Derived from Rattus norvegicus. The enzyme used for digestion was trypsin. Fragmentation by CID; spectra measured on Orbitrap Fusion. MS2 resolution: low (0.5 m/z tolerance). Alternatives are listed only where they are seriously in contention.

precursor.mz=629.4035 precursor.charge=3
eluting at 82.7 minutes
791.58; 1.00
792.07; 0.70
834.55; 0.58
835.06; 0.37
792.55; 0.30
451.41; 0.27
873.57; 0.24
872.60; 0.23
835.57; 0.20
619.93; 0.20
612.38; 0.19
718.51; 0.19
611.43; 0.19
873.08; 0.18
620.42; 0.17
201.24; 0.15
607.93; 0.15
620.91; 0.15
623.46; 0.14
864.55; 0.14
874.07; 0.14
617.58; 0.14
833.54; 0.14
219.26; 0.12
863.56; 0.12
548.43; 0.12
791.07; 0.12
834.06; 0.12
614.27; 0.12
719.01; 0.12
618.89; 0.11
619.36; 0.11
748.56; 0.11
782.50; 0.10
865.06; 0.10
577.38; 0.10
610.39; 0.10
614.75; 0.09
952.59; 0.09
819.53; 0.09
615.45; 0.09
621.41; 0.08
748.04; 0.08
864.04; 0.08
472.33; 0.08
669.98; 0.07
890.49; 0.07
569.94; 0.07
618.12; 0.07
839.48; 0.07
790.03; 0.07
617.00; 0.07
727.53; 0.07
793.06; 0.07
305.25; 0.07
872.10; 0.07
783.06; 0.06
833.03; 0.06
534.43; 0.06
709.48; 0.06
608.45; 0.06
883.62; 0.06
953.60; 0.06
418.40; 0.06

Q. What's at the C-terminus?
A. Lysine [K].

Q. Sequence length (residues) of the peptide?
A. 10 residues long.

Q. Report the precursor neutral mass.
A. First m/z − 1.00728, then × 3: 1885.189 Da.

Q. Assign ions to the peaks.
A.
  451.41 y1
  883.62 y2
  534.43 y4²⁺
  569.94 y5²⁺
  669.98 y7²⁺
  748.04 y9²⁺
  548.43 b3
  819.53 b6
  890.49 b7
  718.51 b9²⁺
  709.48 b9-H2O²⁺
  623.46 p-H2O³⁺

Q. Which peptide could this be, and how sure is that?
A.
  [iTRAQ8plex]-SGVSLAALK[iTRAQ8plex]K[iTRAQ8plex]	99%